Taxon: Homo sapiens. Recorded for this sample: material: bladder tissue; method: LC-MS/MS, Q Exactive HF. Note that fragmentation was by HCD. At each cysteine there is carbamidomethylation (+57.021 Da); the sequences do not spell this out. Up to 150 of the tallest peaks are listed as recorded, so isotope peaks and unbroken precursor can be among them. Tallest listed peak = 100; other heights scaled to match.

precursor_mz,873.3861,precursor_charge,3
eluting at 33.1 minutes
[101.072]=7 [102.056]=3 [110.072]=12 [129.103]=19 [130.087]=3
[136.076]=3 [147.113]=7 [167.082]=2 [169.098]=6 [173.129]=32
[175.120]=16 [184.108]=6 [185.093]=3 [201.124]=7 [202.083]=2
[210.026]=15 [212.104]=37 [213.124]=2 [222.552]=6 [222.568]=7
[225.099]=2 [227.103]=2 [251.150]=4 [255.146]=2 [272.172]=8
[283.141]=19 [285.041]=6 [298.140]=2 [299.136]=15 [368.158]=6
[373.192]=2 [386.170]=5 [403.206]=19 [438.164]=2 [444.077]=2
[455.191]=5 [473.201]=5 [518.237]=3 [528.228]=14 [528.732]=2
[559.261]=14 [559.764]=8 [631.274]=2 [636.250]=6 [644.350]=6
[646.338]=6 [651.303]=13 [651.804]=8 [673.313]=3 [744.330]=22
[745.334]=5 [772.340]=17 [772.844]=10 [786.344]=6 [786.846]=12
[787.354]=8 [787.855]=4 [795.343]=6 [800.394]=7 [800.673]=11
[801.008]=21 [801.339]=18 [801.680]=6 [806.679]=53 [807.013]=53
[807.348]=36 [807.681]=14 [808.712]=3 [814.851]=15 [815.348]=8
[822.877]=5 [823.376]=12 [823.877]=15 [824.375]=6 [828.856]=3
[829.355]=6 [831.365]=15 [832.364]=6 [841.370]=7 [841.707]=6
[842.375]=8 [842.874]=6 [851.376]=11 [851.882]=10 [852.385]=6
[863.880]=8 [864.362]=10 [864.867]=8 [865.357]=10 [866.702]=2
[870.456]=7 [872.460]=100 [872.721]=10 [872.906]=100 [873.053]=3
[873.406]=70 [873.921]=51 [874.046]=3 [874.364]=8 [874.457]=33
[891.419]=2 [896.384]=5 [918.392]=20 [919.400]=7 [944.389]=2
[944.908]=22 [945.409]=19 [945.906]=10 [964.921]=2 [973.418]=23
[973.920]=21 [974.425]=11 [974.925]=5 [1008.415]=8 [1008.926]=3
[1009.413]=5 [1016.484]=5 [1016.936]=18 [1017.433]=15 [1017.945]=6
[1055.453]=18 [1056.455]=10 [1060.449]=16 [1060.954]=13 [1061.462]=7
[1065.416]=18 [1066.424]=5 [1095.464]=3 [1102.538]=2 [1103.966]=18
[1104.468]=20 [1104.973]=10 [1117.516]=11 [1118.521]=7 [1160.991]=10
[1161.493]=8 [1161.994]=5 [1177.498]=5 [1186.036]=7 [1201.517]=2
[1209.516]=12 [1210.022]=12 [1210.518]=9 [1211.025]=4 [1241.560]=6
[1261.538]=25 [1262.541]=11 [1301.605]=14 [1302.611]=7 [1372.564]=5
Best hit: SIPNSSSGPYGSQDSVHSSPEDGGGGR (almost certain)
Formula: C105H160N34O45
Share of listed intensity explained: 43%
Residues whose order the peaks leave open: S1-I2, S12-D14, S15-V16, P20-E21
Assignments: 101.07 is imm. Q, 102.06 is imm. E, 110.07 is imm. H, 136.08 is imm. Y, 173.13 is a2, 175.12 is y1, 201.12 is b2, 299.14 is PNS internal, 386.17 is PNSS internal, 403.21 is y5, 473.20 is PNSSS internal, 518.24 is y6, 528.23 is y11(2+), 528.73 is y11(2+)+i, 673.31 is b7, 744.33 is y8, 745.33 is y8+i, 786.34 is y16(2+), 806.68 is y25(3+), 807.01 is y25(3+)+i, 807.35 is y25(3+)+2i, 807.68 is y25(3+)+3i, 814.85 is y17(2+), 815.35 is y17(2+)+i, 831.37 is y9, 832.36 is y9+i, 842.38 is b17-NH3(2+), 842.87 is b17-NH3(2+)+i, 896.38 is y18(2+), 918.39 is y10, 919.40 is y10+i, 944.91 is y19(2+), 945.41 is y19(2+)+i, 945.91 is y19(2+)+2i, 973.42 is y20(2+), 973.92 is y20(2+)+i, 974.43 is y20(2+)+2i, 974.93 is y20(2+)+3i, 1008.42 is y21-NH3(2+), 1008.93 is y21-NH3(2+)+i, 1016.94 is y21(2+), 1017.43 is y21(2+)+i, 1055.45 is y11, 1056.46 is y11+i, 1060.45 is y22(2+), 1060.95 is y22(2+)+i, 1061.46 is y22(2+)+2i, 1095.46 is y23-NH3(2+), 1103.97 is y23(2+), 1104.47 is y23(2+)+i, 1104.97 is y23(2+)+2i, 1160.99 is y24(2+), 1161.49 is y24(2+)+i, 1161.99 is y24(2+)+2i, 1209.52 is y25(2+), 1210.02 is y25(2+)+i, 1210.52 is y25(2+)+2i, 1211.03 is y25(2+)+3i, 1241.56 is y13